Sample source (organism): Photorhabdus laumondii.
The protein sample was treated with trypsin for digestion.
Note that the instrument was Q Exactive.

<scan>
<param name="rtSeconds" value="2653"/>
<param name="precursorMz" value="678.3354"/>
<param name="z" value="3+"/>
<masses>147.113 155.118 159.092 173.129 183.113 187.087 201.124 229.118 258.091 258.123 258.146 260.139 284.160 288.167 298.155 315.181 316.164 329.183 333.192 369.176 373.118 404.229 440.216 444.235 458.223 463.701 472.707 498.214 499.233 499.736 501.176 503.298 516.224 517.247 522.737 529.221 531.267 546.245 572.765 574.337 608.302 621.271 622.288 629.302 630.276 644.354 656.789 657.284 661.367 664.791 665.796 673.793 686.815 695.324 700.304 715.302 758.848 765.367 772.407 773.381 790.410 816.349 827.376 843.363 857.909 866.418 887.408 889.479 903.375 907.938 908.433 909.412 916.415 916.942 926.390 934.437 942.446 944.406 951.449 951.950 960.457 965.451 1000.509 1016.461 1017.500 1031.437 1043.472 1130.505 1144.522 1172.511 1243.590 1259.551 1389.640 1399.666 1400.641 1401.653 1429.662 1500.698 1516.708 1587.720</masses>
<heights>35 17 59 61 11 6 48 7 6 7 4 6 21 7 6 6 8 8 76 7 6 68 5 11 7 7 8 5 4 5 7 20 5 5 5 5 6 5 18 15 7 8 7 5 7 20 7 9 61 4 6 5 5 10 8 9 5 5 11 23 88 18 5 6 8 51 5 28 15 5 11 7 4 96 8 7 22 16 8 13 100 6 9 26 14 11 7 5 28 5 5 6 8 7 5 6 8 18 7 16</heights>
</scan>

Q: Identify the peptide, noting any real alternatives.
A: LSTWRPC(cam)DQVESAVAWK
Match probability: 0.99

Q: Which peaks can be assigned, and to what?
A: 147.11 -> y1 | 159.09 -> immonium W | 173.13 -> a2 | 183.11 -> b2-H2O | 201.12 -> b2 | 229.12 -> internal-VE | 258.09 -> internal-PC(cam) | 258.12 -> internal-AW | 258.15 -> internal-SAV | 284.16 -> b3-H2O | 315.18 -> y2-H2O | 316.16 -> y2-NH3 | 329.18 -> internal-SAVA | 333.19 -> y2 | 373.12 -> internal-PC(cam)D | 404.23 -> y3 | 444.24 -> internal-TWR | 501.18 -> internal-PC(cam)DQ | 503.30 -> y4 | 529.22 -> internal-RPC(cam)D | 531.27 -> internal-STWR | 572.77 -> b9++ | 574.34 -> y5 | 644.35 -> b5 | 661.37 -> y6 | 686.82 -> b11++ | 695.32 -> y12++ | 772.41 -> y7-H2O | 773.38 -> y13++ | 790.41 -> y7 | 857.91 -> y14-NH3++ | 866.42 -> y14++ | 889.48 -> y8 | 907.94 -> y15-H2O++ | 908.43 -> y15-NH3++ | 916.94 -> y15++ | 951.45 -> y16-H2O++ | 951.95 -> y16-NH3++ | 960.46 -> y16++ | 1000.51 -> y9-NH3 | 1016.46 -> b8 | 1144.52 -> b9 | 1243.59 -> b10 | 1389.64 -> y12

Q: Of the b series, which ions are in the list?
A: b2, b5, b8, b9, b10 and b11.